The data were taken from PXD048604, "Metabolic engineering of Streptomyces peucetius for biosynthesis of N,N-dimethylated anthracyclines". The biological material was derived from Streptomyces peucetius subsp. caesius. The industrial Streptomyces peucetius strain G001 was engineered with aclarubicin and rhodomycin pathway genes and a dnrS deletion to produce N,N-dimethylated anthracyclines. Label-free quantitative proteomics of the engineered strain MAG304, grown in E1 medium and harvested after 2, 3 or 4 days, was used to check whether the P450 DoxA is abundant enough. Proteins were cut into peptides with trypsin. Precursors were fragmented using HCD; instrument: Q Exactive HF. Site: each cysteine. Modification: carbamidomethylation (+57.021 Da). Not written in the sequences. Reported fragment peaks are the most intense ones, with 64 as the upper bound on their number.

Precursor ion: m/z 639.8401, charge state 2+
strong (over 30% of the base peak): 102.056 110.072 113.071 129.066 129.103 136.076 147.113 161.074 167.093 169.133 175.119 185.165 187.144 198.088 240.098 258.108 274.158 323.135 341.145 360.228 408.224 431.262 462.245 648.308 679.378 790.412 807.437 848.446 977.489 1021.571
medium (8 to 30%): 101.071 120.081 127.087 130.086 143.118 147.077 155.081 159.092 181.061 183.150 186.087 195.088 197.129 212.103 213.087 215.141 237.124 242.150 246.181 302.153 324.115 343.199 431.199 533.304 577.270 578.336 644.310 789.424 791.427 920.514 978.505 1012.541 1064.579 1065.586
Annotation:
y1	147.113
y2	246.181
y3	360.228
y4	431.262
y5	578.336
y6	679.378
y7	807.437
y8	920.514
y9	1021.571
b2	258.108
y1-H2O	129.103
y1-NH3	130.086
y3-NH3	343.199
y7-H2O	789.424
y7-NH3	790.412
b2-H2O	240.098
b3-H2O	341.145
a1	102.056
Q immonium	101.071
F immonium	120.081
Ranked matches:
1. EQTLQTFANVK, almost certain, 99%
Modifications: none; Monoisotopic mass: 1277.6616 Da; Share of listed intensity explained: 35%; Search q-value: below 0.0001; Taxon: Streptomyces peucetius; Stretches of unproven order: E1-Q2